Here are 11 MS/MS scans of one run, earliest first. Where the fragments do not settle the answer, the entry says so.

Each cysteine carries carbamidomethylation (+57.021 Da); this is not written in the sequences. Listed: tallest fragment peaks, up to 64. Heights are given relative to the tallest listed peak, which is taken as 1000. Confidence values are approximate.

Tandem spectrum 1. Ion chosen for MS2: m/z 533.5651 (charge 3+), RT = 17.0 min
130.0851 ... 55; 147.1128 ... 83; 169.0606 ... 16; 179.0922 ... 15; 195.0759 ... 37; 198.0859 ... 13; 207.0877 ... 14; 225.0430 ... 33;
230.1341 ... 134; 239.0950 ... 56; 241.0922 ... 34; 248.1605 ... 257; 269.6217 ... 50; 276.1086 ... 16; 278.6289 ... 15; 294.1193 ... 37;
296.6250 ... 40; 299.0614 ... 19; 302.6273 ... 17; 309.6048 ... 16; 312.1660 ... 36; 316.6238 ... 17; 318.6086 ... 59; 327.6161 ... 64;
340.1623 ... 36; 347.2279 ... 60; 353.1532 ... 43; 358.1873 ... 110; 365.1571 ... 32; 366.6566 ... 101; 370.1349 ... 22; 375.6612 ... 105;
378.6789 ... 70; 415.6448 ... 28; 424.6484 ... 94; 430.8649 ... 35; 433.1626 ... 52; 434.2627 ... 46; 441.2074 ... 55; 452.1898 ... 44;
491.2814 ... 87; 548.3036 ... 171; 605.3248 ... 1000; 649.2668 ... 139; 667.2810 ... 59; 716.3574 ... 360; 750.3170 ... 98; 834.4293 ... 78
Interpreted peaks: y1 +K 147.1128 | y2 +T 248.1605 | y3 +V 347.2279 | y4 +S 434.2627 | y5 +G 491.2814 | y6 +G 548.3036 | y7 +G 605.3248 | y9 +TQ 834.4293 | y1-NH3 130.0851 | y8-NH3 716.3574 | y8-H2O++ 358.1873 | b4-H3PO4 365.1571 | b5-H3PO4 452.1898 | b7-H3PO4 667.2810 | b8-H2O++ 424.6484
Match: ASS(ph)HSSQTQGGGSVTK (tentative, 40%); or AS(ph)SHSSQTQGGGSVTK (speculative, 30%); or ASSHS(ph)SQTQGGGSVTK (speculative, 20%); or ASSHSS(ph)QTQGGGSVTK (speculative, 5%)
Too few site-determining ions to place the modification firmly.

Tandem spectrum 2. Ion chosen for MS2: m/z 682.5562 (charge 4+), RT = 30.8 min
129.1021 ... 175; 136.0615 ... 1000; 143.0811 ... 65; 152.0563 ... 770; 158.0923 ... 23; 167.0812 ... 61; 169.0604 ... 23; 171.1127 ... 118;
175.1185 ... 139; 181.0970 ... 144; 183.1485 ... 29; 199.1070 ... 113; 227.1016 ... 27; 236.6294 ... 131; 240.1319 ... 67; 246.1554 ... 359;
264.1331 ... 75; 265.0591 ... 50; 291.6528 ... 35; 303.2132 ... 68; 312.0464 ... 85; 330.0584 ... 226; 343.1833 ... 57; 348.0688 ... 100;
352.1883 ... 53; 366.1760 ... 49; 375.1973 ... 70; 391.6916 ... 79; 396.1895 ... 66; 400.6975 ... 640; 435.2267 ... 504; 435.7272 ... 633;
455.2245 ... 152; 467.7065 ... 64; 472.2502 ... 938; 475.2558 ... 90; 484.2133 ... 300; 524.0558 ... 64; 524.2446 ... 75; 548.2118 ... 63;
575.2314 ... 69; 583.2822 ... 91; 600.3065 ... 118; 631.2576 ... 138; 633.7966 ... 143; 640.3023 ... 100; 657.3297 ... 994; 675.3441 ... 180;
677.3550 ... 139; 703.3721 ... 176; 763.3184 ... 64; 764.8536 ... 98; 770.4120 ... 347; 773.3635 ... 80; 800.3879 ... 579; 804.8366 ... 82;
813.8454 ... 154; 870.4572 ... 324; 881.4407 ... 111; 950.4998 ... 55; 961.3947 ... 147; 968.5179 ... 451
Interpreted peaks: y1 +R 175.1185 | y2 +A 246.1554 | y3 +E 375.1973 | y4 +P 472.2502 | y4++ 236.6294 | y5 +Q 600.3065 | y6 +G 657.3297 | y7 +L 770.4120 | y9 +PT 968.5179 | b13+++ 484.2133 | y1-NH3 158.0923 | y4-NH3 455.2245 | y5-NH3 583.2822 | y5-H2O++ 291.6528 | y6-NH3 640.3023 | y9-H2O 950.4998 | b2-NH3 240.1319
Match: QKSS(ph)PVNNHHSPGQT(ph)PTLGQPEAR (speculative, 25%); or QKSS(ph)PVNNHHS(ph)PGQTPTLGQPEAR (speculative, 25%); or QKSSPVNNHHS(ph)PGQT(ph)PTLGQPEAR (speculative, 20%); or QKS(ph)SPVNNHHSPGQT(ph)PTLGQPEAR (speculative, 5%)
Too few site-determining ions to place the modification firmly.

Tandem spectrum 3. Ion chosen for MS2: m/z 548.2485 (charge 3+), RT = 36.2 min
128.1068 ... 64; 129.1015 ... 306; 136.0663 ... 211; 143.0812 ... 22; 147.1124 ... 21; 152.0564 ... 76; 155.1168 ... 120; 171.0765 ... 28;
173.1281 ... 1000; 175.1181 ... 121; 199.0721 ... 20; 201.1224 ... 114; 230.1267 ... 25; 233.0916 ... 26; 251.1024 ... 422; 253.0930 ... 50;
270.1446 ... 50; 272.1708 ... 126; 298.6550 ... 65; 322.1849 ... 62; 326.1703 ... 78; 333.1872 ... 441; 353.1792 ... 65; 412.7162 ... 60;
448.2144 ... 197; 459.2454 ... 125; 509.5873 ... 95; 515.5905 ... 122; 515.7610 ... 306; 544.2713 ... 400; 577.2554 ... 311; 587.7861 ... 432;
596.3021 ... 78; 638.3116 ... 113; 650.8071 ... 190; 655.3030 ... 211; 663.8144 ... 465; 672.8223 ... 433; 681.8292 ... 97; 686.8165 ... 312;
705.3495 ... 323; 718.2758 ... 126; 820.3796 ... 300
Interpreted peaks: y1 +R 175.1181 | y3 +TG 333.1872 | y4 +D 448.2144 | y5 +E 577.2554 | y6 +K 705.3495 | y6++ 353.1792 | y7 +D 820.3796 | y9++ +PL 515.7610 | y10++ +G 544.2713 | y11++ +S 587.7861 | y12++ +T 638.3116 | b2 +SI 201.1224 | y13-H3PO4++ 672.8223 | b3-H3PO4 270.1446 | a2 173.1281 | parent-H3PO4+++ 515.5905 | int PLD 326.1703
Match: SIS(ph)TSGPLDKEDTGR (good, 95%)
Bond coverage: 11 of 14

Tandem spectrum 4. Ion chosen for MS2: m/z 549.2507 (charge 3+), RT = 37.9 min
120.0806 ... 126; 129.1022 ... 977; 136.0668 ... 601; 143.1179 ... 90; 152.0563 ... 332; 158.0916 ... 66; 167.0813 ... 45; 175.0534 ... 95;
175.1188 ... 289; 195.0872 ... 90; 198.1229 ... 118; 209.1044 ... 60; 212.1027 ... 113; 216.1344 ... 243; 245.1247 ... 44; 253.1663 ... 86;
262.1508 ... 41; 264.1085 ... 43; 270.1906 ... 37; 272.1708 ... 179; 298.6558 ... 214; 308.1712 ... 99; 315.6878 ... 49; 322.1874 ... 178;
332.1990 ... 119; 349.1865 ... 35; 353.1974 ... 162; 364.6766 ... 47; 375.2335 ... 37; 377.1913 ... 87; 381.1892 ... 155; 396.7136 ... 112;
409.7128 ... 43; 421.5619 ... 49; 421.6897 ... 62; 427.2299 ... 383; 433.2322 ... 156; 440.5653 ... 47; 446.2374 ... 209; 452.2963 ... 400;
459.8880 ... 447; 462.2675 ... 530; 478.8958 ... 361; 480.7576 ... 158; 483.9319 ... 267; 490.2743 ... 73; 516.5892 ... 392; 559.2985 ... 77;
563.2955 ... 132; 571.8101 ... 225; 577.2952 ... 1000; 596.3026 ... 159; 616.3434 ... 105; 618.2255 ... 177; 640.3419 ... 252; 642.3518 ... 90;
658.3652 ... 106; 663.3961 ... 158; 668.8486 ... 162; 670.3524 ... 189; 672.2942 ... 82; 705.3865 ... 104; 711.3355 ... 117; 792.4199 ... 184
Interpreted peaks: y1 +R 175.1188 | y2 +S 262.1508 | y3 +I 375.2335 | y4 +S 462.2675 | y5 +D 577.2952 | y6 +K 705.3865 | y6++ 353.1974 | y7 +S 792.4199 | y7++ 396.7136 | b3 +LGH 308.1712 | y1-NH3 158.0916 | y2-NH3 245.1247 | y9-H3PO4++ 480.7576 | b4-H3PO4 377.1913 | b5-H3PO4 490.2743 | a2 143.1179 | parent-H3PO4+++ 516.5892
Match: LGHS(ph)LS(ph)VSKDSISR (firm, 99%)
Bond coverage: 8 of 13

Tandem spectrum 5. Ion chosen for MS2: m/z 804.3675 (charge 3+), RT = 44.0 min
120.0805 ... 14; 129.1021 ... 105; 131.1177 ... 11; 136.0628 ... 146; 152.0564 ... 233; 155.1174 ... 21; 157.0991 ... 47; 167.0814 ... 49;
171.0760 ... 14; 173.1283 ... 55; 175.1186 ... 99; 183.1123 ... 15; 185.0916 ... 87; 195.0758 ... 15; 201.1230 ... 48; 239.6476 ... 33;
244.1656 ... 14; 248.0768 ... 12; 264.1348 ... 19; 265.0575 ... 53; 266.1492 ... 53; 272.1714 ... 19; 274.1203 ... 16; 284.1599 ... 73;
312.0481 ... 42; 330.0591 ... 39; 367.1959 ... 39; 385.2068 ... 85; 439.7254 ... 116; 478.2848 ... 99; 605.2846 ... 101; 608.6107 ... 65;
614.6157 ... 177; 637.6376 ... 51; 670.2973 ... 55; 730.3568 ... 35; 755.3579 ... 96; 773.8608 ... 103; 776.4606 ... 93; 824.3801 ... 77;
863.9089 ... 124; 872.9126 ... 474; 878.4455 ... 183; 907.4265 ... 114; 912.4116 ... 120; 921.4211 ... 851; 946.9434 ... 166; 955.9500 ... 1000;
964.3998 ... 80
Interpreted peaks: y1 +R 175.1186 | y3 +FR 478.2848 | y3++ 239.6476 | y7 878.4455 | y7++ 439.7254 | y12++ 730.3568 | y13++ +S 773.8608 | y14++ +T 824.3801 | y15++ +P 872.9126 | b2 +LS 201.1230 | y15-H2O++ 863.9089 | y16-H3PO4++ 907.4265 | y17-H3PO4++ 955.9500 | b2-H2O 183.1123 | b3-H2O 284.1599 | b4-H2O 385.2068 | a2 173.1283 | int PS(ph) 265.0575 | imm. F 120.0805
Match: LSTTPS(ph)PTSSLHEDGVEDFRR (firm, 98%)
Bond coverage: 8 of 20

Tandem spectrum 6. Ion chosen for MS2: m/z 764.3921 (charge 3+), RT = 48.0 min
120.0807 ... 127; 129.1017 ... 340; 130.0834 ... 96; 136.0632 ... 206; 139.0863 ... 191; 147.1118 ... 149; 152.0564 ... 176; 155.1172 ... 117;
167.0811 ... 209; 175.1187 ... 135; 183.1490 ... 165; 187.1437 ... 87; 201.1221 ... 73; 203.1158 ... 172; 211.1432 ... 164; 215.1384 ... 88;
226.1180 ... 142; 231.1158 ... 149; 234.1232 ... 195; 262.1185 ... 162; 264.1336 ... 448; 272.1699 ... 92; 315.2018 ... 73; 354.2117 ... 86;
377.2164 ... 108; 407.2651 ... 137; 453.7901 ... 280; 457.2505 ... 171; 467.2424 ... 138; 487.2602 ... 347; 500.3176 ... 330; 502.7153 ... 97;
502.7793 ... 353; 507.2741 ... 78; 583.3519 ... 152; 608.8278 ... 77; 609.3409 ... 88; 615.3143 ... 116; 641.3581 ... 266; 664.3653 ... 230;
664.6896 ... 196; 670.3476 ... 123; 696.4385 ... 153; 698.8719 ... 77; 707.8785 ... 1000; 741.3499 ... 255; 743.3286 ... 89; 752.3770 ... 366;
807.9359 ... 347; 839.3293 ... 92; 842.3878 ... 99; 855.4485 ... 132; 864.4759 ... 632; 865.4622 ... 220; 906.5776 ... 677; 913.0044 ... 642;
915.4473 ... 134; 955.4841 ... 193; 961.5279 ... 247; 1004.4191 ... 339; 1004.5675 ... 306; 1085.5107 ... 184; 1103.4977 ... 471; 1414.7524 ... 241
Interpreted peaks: y1 +R 175.1187 | y5 487.2602 | y6 +Q 615.3143 | y7 +H 752.3770 | y8 +I 865.4622 | y11++ +THL 608.8278 | y13 +PT 1414.7524 | y13++ 707.8785 | y15++ +SI 807.9359 | y16++ +L 864.4759 | y17++ +P 913.0044 | y18++ +P 961.5279 | y18+++ 641.3581 | y13-H2O++ 698.8719 | int PAG 226.1180
Match: TTS(ph)PPLSIPTTHLIHQPAGSR (tentative, 40%); or T(ph)TSPPLSIPTTHLIHQPAGSR (speculative, 35%); or TT(ph)SPPLSIPTTHLIHQPAGSR (speculative, 20%)
Too few site-determining ions to place the modification firmly.

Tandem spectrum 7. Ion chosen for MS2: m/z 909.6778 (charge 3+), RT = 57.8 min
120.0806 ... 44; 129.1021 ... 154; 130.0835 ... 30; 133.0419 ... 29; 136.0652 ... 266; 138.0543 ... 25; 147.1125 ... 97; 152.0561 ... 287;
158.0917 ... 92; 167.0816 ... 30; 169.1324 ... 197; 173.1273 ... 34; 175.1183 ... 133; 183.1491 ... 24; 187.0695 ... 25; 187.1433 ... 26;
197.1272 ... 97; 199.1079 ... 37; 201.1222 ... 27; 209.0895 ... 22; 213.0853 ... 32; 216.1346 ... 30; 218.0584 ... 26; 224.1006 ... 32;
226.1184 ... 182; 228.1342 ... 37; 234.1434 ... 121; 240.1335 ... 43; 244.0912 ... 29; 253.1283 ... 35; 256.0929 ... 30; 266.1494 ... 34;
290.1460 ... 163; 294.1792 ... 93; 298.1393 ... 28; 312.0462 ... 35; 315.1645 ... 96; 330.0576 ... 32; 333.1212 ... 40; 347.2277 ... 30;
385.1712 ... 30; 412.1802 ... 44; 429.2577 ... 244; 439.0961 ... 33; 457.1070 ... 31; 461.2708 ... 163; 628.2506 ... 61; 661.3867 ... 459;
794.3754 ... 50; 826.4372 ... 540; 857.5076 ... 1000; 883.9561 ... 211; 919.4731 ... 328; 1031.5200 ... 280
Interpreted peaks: y1 +K 147.1125 | y2 +S 234.1434 | y3 +L 347.2277 | y4 +N 461.2708 | y6 +SI 661.3867 | y8 +PV 857.5076 | y8++ 429.2577 | y1-H2O 129.1021 | y2-H2O 216.1346 | b3-H2O 298.1393 | b4-H3PO4 385.1712 | b6-H3PO4 628.2506 | int SIN 315.1645 | imm. C(cam) 133.0419
Match: SDIS(ph)DQEEDEES(ph)EGCPVSINLSK (tentative, 45%); or S(ph)DISDQEEDEES(ph)EGCPVSINLSK (tentative, 45%)
Too few site-determining ions to place the modification firmly.

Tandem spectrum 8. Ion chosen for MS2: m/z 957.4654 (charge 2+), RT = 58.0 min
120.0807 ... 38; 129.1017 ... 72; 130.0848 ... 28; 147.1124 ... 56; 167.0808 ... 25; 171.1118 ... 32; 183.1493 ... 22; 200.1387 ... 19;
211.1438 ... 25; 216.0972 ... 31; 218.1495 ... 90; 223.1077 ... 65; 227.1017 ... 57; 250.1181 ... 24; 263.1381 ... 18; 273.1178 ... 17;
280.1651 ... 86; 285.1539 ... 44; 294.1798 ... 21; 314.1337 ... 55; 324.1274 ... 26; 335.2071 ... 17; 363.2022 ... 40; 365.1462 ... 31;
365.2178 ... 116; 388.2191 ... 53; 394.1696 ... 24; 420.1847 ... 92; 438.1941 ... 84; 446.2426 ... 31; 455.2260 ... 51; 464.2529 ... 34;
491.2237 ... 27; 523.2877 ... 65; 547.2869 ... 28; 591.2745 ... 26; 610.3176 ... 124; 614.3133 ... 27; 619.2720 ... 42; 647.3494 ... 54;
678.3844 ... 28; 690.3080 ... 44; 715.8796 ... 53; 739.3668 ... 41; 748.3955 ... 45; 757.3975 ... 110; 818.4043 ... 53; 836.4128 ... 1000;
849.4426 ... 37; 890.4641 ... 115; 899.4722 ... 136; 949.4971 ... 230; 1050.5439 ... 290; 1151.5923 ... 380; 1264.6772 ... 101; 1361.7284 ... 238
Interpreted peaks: y1 +K 147.1124 | y2 +A 218.1495 | y3 +F 365.2178 | y5 +SA 523.2877 | y6 +S 610.3176 | y7 +E 739.3668 | y8 +P 836.4128 | y9 +L 949.4971 | y10 +T 1050.5439 | y11 +T 1151.5923 | y12 +L 1264.6772 | y13 +P 1361.7284 | b2 +IG 171.1118 | b3 +N 285.1539 | y1-H2O 129.1017 | y1-NH3 130.0848 | y2-H2O 200.1387 | y8-H2O 818.4043 | y14-H3PO4++ 715.8796 | b5-H3PO4 455.2260 | int PL-CO 183.1493 | int PL 211.1438 | int NT 216.0972 | int PE 227.1017 | int GNT 273.1178 | int PES 314.1337 | int PESSAF 619.2720 | imm. F 120.0807
Match: IGNTS(ph)PLTTLPESSAFAK (good, 95%)
Bond coverage: 14 of 17

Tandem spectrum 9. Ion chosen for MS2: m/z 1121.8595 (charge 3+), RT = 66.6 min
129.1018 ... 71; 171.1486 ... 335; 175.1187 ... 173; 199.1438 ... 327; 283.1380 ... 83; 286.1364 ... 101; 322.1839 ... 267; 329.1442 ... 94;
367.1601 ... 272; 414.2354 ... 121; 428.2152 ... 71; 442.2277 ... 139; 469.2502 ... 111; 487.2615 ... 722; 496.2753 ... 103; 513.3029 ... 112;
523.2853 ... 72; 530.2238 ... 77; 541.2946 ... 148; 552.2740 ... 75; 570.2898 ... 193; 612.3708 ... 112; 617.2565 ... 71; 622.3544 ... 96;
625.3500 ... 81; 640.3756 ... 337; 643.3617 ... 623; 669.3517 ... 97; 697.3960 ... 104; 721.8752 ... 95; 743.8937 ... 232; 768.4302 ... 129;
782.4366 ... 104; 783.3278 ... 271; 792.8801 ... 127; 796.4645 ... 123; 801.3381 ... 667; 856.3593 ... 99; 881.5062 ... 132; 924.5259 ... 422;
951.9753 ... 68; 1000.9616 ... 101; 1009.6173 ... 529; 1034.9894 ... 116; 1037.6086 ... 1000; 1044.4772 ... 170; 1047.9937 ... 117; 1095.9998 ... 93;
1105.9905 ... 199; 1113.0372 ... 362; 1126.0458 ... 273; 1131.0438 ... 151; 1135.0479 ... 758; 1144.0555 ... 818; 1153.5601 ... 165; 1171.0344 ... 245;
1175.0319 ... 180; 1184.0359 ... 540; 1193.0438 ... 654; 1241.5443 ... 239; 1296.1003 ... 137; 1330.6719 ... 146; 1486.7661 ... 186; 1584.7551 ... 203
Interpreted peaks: y1 +R 175.1187 | y5 487.2615 | y8 +STT(ph) 856.3593 | b6 640.3756 | b7 +G 697.3960 | b8 +V 796.4645 | b9 +Q 924.5259 | b10 +L 1037.6086 | y5-H2O 469.2502 | y14-H3PO4 1330.6719 | a10 1009.6173 | int GDGV 329.1442 | int PPGD 367.1601 | int PPGDY 530.2238 | int PPGDYS 617.2565
Match: RVVLGDGVQLPPGDYSTT(ph)PGGTLFSTT(ph)PGGTR (speculative, 25%); or RVVLGDGVQLPPGDY(ph)STTPGGTLFSTT(ph)PGGTR (speculative, 25%); or RVVLGDGVQLPPGDYS(ph)TTPGGTLFSTT(ph)PGGTR (speculative, 10%); or RVVLGDGVQLPPGDYST(ph)TPGGTLFSTT(ph)PGGTR (speculative, 5%)
Too few site-determining ions to place the modification firmly.

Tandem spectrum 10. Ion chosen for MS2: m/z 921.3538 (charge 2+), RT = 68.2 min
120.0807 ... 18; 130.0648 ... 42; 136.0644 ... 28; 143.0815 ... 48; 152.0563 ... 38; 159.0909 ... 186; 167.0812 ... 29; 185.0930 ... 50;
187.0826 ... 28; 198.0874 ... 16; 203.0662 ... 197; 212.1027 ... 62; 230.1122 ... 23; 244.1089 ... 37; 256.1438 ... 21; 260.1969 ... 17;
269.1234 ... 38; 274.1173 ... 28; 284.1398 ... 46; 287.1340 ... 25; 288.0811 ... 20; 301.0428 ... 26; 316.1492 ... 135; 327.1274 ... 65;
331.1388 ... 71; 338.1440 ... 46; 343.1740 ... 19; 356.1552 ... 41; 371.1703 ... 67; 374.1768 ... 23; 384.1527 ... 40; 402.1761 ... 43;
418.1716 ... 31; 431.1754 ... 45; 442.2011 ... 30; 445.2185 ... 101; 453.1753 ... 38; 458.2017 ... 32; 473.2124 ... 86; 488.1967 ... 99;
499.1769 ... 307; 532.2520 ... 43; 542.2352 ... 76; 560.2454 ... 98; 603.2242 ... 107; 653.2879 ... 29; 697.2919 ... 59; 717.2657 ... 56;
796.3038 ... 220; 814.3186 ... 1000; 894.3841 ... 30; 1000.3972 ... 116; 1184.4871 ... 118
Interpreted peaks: y2 +S(ph)D 301.0428 | b2 +AA 143.0815 | b3 +S 230.1122 | b4 +G 287.1340 | b5 +W 473.2124 | b6 +S 560.2454 | y2-H3PO4 203.0662 | y3-H3PO4 316.1492 | y4-H3PO4 431.1754 | y5-H3PO4 488.1967 | y6-H3PO4 603.2242 | y7-H3PO4 717.2657 | y8-H3PO4 814.3186 | y9-H3PO4 1000.3972 | y11-H3PO4 1184.4871 | b3-H2O 212.1027 | b4-H2O 269.1234 | b6-H2O 542.2352 | a5 445.2185 | a6 532.2520 | int SP-H2O 167.0812 | int SP 185.0930 | int GW 244.1089 | int WP-CO 256.1438 | int WS 274.1173 | int WP 284.1398 | int DGD 288.0811 | int PND 327.1274 | int SGW 331.1388 | int WSP 371.1703 | int PNDG 384.1527 | int ASGW 402.1761 | int SGWS 418.1716 | int WSPS 458.2017 | int PNDGD 499.1769 | int PSWPND 697.2919 | imm. W 159.0909
Match: AASGWSPSWPNDGDLS(ph)D (firm, 99%)
Bond coverage: 6 of 16

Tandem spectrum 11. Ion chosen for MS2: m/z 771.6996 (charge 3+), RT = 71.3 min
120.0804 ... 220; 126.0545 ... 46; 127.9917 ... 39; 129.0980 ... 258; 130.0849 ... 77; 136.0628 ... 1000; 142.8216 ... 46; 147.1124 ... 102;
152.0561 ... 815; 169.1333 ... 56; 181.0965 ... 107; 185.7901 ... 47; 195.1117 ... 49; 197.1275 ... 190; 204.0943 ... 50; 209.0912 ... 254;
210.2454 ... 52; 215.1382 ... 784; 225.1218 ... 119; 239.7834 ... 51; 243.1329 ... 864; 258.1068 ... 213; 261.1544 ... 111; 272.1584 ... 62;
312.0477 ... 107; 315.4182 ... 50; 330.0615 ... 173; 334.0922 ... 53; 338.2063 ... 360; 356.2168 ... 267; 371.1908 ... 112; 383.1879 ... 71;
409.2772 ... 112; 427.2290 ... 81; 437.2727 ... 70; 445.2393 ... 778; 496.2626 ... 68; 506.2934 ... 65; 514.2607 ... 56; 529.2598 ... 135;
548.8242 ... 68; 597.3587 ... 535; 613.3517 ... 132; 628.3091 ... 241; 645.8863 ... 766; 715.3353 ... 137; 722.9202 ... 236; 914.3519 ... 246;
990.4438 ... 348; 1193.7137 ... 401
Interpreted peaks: y1 +K 147.1124 | y2 +N 261.1544 | y4 +PS 445.2393 | y8 914.3519 | b2 +EL 243.1329 | b3 +L 356.2168 | b6 +VSA 613.3517 | y1-NH3 130.0849 | y4-H2O 427.2290 | y5-H3PO4 514.2607 | y7-H3PO4 715.3353 | y10-H3PO4 990.4438 | b2-H2O 225.1218 | b3-H2O 338.2063 | b4-H2O 437.2727 | a2 215.1382 | int QE 258.1068 | int SAL 272.1584 | int LQE 371.1908
Match: ELLVSALQELESSTSNS(ph)PSNK (firm, 98%)
Bond coverage: 7 of 20

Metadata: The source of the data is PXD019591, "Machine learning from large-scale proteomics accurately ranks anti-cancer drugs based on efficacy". The analysed material came from Homo sapiens. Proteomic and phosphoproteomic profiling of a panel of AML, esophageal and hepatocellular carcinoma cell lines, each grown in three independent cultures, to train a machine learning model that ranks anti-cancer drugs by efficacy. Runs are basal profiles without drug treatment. Sample details: material: cancer cell line. Proteins were digested with trypsin. Acquisition instrument: Q Exactive Plus.